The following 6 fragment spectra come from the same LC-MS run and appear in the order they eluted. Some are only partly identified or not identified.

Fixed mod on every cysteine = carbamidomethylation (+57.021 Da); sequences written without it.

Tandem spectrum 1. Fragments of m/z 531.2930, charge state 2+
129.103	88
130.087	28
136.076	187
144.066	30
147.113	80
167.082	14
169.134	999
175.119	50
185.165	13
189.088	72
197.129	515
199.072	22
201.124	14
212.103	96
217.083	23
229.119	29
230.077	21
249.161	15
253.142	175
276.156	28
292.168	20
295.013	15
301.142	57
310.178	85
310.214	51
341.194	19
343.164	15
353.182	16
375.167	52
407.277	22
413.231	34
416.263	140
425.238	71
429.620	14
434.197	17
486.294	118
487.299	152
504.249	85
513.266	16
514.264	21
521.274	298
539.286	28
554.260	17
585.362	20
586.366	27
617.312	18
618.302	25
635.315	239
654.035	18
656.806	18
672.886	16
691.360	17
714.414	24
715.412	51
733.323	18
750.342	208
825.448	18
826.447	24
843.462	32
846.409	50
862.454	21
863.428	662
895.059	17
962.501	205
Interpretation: [+42.0106]-GVIDLVFEK
Estimated probability: 40%
Next best: none
Fragment matches:
| m/z | ion |
|---|---|
| 129.103 | y1-H2O+ |
| 130.087 | y1-NH3+ |
| 147.113 | y1+ |
| 276.156 | y2+ |

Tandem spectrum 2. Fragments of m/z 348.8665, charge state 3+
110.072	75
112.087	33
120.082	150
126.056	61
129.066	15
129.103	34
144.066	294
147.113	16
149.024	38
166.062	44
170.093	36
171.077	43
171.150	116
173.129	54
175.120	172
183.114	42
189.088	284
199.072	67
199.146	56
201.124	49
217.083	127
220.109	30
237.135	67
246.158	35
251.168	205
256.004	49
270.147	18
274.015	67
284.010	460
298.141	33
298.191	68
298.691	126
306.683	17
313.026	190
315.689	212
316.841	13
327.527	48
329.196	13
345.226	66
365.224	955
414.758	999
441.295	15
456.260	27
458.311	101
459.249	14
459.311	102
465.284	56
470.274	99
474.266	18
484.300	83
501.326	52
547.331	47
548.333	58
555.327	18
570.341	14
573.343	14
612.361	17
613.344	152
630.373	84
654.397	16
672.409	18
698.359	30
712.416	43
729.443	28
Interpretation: DTVVEGLRR
Estimated probability: 99%
Next best: none
Share of listed intensity explained: 60%
Fragment matches:
| m/z | ion |
|---|---|
| 112.087 | imm. R-NH3 |
| 171.150 | VV-CO internal |
| 173.129 | TV-CO internal |
| 175.120 | y1+ |
| 183.114 | TV-H2O internal |
| 189.088 | a2+ |
| 199.072 | b2-H2O+ |
| 199.146 | VV internal |
| 201.124 | TV internal |
| 217.083 | b2+ |
| 251.168 | y4++ |
| 298.141 | b3-H2O+ |
| 306.683 | y5-H2O++ |
| 315.689 | y5++ |
| 365.224 | y6++ |
| 414.758 | y7++ |
| 456.260 | EGLR internal |
| 465.284 | y8++ |
| 484.300 | y4-NH3+ |
| 501.326 | y4+ |
| 612.361 | y5-H2O+ |
| 613.344 | y5-NH3+ |
| 630.373 | y5+ |
| 712.416 | y6-NH3+ |
| 729.443 | y6+ |

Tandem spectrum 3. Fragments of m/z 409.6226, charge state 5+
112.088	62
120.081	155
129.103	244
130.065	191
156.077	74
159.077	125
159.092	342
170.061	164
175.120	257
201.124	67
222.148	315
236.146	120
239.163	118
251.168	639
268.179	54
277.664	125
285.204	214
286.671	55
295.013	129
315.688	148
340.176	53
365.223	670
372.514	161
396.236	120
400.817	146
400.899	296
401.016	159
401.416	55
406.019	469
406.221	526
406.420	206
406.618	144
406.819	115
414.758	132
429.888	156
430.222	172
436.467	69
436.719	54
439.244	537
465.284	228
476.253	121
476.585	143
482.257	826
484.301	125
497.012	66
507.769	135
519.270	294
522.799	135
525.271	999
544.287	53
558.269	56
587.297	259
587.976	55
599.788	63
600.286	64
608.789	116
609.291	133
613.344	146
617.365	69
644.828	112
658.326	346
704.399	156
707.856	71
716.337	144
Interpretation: RKWEEDRDTVVEGLRR
Estimated probability: 99%
Next best: none
Share of listed intensity explained: 68%
Fragment matches:
| m/z | ion |
|---|---|
| 112.088 | imm. R-NH3 |
| 159.092 | imm. W |
| 175.120 | y1+ |
| 201.124 | TV internal |
| 236.146 | b3++ |
| 251.168 | y4++ |
| 268.179 | b2-NH3+ |
| 285.204 | b2+ |
| 315.688 | y5++ |
| 365.223 | y6++ |
| 372.514 | b8+++ |
| 400.899 | y10+++ |
| 406.019 | precursor-H2O^5 |
| 406.221 | precursor-NH3^5 |
| 406.420 | precursor-NH3^5 13C |
| 406.618 | precursor-NH3^5 13C2 |
| 406.819 | precursor-NH3^5 13C3 |
| 414.758 | y7++ |
| 439.244 | y11+++ |
| 465.284 | y8++ |
| 482.257 | y12+++ |
| 484.301 | y4-NH3+ |
| 522.799 | y9++ |
| 525.271 | y13+++ |
| 558.269 | b8++ |
| 587.297 | y14+++ |
| 599.788 | b9-H2O++ |
| 600.286 | b9-H2O++ 13C |
| 608.789 | b9++ |
| 609.291 | b9++ 13C |
| 613.344 | y5-NH3+ |
| 658.326 | b10++ |
| 707.856 | b11++ |

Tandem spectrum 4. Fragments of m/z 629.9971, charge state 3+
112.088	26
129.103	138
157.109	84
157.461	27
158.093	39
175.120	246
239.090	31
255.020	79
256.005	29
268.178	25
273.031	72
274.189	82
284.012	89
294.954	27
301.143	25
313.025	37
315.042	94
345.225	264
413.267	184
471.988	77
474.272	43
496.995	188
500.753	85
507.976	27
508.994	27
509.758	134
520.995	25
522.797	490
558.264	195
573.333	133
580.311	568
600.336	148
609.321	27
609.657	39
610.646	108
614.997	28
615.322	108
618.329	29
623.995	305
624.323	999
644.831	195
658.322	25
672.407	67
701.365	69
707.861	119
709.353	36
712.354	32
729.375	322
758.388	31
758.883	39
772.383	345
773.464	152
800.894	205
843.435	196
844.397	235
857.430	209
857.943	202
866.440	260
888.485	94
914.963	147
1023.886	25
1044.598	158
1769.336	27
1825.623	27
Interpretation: RKWEEDRDTVVEGLR
Estimated probability: 99%
Next best: none
Share of listed intensity explained: 71%
Fragment matches:
| m/z | ion |
|---|---|
| 112.088 | imm. R-NH3 |
| 157.109 | y1-H2O+ |
| 158.093 | y1-NH3+ |
| 175.120 | y1+ |
| 268.178 | b2-NH3+ |
| 345.225 | y3+ |
| 474.272 | y4+ |
| 500.753 | b7++ |
| 522.797 | y9++ |
| 558.264 | b8++ |
| 573.333 | y5+ |
| 580.311 | y10++ |
| 600.336 | b4+ |
| 623.995 | precursor-H2O+++ |
| 624.323 | precursor-NH3+++ |
| 644.831 | y11++ |
| 658.322 | b10++ |
| 672.407 | y6+ |
| 707.861 | b11++ |
| 709.353 | y12++ |
| 712.354 | b5-NH3+ |
| 729.375 | b5+ |
| 772.383 | b12++ |
| 773.464 | y7+ |
| 800.894 | b13++ |
| 844.397 | b6+ |
| 857.430 | b14++ |
| 866.440 | y14++ |
| 888.485 | y8+ |
| 1044.598 | y9+ |

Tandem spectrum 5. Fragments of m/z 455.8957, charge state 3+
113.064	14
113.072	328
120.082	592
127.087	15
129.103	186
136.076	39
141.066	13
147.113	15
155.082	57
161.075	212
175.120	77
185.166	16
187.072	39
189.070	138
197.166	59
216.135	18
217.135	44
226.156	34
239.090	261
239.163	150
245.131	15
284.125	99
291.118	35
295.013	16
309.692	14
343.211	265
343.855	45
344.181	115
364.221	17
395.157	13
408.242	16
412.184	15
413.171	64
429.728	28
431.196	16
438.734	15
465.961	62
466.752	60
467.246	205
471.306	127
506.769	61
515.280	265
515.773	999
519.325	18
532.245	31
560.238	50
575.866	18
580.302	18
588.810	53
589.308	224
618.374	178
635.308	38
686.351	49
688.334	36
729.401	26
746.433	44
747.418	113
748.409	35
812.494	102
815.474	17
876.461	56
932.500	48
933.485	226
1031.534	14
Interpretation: GMFPGEQ[+0.9840]FKPAR
Estimated probability: 99%
Next best: none
Share of listed intensity explained: 66%
Fragment matches:
| m/z | ion |
|---|---|
| 120.082 | imm. F |
| 127.087 | PG-CO internal |
| 155.082 | PG internal |
| 161.075 | a2+ |
| 175.120 | y1+ |
| 187.072 | GE internal |
| 189.070 | b2+ |
| 217.135 | FP-CO internal |
| 226.156 | KP internal |
| 245.131 | FP internal |
| 284.125 | PGE internal |
| 309.692 | y5++ |
| 343.211 | y3+ |
| 344.181 | y9+++ |
| 413.171 | PGEQ[+0.9840] internal |
| 429.728 | y7-H2O++ |
| 431.196 | FPGE internal |
| 438.734 | y7++ |
| 467.246 | y8++ |
| 471.306 | y4+ |
| 506.769 | y9-H2O++ |
| 515.773 | y9++ |
| 560.238 | PGEQ[+0.9840]F internal |
| 580.302 | y10-H2O++ |
| 589.308 | y10++ |
| 618.374 | y5+ |
| 688.334 | PGEQ[+0.9840]FK internal |
| 747.418 | y6+ |
| 876.461 | y7+ |
| 933.485 | y8+ |

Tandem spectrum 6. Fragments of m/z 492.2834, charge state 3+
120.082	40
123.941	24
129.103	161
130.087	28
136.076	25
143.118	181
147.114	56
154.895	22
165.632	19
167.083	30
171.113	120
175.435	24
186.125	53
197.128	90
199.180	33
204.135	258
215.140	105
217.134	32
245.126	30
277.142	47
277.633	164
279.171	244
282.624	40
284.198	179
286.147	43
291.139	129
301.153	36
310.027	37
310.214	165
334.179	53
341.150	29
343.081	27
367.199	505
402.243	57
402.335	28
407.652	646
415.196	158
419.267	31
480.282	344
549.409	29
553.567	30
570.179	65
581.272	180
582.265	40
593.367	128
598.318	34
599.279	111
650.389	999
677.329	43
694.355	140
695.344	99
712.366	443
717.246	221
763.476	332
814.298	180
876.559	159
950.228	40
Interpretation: GN[+0.9840]KNPSLLGILYGK
Estimated probability: 90%
Next best: GNKN[+0.9840]PSLLGILYGK, 10%
Share of listed intensity explained: 64%
Fragment matches for the first candidate:
| m/z | ion |
|---|---|
| 129.103 | y1-H2O+ |
| 130.087 | y1-NH3+ |
| 136.076 | imm. Y |
| 143.118 | LG-CO internal |
| 147.114 | y1+ |
| 171.113 | LG internal |
| 186.125 | y2-H2O+ |
| 204.135 | y2+ |
| 284.198 | LLG internal |
| 291.139 | b6-H2O++ |
| 301.153 | b3+ |
| 334.179 | LYG internal |
| 367.199 | y3+ |
| 415.196 | b4+ |
| 480.282 | y4+ |
| 581.272 | b6-H2O+ |
| 593.367 | y5+ |
| 599.279 | b6+ |
| 650.389 | y6+ |
| 694.355 | b7-H2O+ |
| 695.344 | b7-NH3+ |
| 712.366 | b7+ |
| 763.476 | y7+ |
| 876.559 | y8+ |

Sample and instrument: The sample was sourced from Homo sapiens. Proteolytic enzyme: trypsin. Peptide fragmentation: HCD.